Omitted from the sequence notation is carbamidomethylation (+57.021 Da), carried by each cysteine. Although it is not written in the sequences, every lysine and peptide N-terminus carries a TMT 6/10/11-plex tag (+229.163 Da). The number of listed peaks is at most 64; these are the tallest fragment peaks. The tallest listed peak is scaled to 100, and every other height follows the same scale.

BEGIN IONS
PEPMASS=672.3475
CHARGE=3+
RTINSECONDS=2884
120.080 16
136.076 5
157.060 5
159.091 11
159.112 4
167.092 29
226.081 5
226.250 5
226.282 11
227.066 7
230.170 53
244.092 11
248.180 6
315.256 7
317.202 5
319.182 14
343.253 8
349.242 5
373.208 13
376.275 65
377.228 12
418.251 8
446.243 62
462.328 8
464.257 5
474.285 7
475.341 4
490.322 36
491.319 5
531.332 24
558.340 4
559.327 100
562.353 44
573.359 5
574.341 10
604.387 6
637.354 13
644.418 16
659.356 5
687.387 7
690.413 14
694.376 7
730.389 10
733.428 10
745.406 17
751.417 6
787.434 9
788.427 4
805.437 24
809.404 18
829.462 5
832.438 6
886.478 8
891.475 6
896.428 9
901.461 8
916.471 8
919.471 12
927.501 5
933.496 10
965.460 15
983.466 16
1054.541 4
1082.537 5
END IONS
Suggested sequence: FIM[+15.9949]GDSSVQDQWK
Match confidence: 0.99
Calculated mass: 2014.0236 Da
Matched intensity: 48%
Cleavages seen: 11 of 12
Protein: Tyrosine-protein phosphatase non-receptor type 1 (PTPN1, P18031)
Location: 280-292
Precursor neutral mass: 2014.021 Da
Order not fixed by the main ion series: F1-I2
Labelled peaks:
376.275  y1
230.170  intact tag
562.353  y2
490.322  b2
805.437  y4
809.404  b5
745.406  b5-CH4SO
120.080  F immonium
983.466  b7
965.460  b7-H2O
690.413  y3
637.354  b3
919.471  b7-CH4SO
159.091  W immonium
933.496  y5
787.434  y4-H2O
896.428  b6
916.471  y5-NH3
462.328  a2
694.376  b4
832.438  b6-CH4SO
1082.537  b8
573.359  b3-CH4SO
349.242  a1
1054.541  a8

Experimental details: The sample was sourced from Homo sapiens. The study examines how the kinase MST4 drives osteosarcoma cell proliferation. SaOS-2 osteosarcoma cells overexpressing MST4 were compared with empty-vector control cells (three dish replicates each) by TMT-labelled quantitative proteomics, with follow-up PRM validation and siRNA knockdown of candidate proteins. Conditions of this sample: strain: SaOS-2; material: osteosarcoma cells; tmt mix: MST4 overexpression and empty vector control, three replicates each. The digest was prepared with trypsin. Mass spectrometer Orbitrap Fusion, fragmentation HCD.